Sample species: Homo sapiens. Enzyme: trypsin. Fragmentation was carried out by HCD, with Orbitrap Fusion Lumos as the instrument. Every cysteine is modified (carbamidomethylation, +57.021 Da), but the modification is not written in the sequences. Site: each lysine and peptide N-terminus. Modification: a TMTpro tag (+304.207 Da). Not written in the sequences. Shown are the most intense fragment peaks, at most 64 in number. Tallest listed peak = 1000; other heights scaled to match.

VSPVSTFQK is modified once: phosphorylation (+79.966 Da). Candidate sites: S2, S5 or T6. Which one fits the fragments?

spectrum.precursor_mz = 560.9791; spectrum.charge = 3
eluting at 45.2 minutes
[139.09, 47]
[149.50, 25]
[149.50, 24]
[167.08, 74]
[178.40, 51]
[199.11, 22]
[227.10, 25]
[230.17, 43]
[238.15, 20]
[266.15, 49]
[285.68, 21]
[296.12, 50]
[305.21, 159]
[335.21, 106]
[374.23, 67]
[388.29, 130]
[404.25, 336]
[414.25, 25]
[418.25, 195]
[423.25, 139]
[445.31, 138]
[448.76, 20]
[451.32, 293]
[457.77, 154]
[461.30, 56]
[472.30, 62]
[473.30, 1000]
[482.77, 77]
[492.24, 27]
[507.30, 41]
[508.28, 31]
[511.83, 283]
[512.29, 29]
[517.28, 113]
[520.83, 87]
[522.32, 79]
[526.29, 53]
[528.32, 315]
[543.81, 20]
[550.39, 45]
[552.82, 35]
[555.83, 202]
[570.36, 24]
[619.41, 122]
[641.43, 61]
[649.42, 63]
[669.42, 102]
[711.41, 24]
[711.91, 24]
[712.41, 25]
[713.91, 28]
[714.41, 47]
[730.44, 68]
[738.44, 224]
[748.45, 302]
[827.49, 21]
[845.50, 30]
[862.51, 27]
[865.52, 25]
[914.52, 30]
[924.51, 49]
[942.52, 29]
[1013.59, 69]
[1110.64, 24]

The modified residue is S2: VS(+79.97)PVSTFQK. It is S2, and not S5, that fits y5^2 at 457.77, y7^2 at 555.83 and y6 at 1013.59. For y5^2 at 457.77, y7^2 at 555.83 and y6 at 1013.59, S2 gives a match and placement on T6 gives none.

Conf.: high
Identified fragments:
305.21,intact tag
414.25,y4^2
448.76,y5-H2O^2
451.32,y1
457.77,y5^2
473.30,b2-H3PO4
507.30,y6^2
528.32,parent-H3PO4^3
555.83,y7^2
570.36,b3-H3PO4
669.42,b4-H3PO4
827.49,y4
914.52,y5
1013.59,y6
1110.64,y7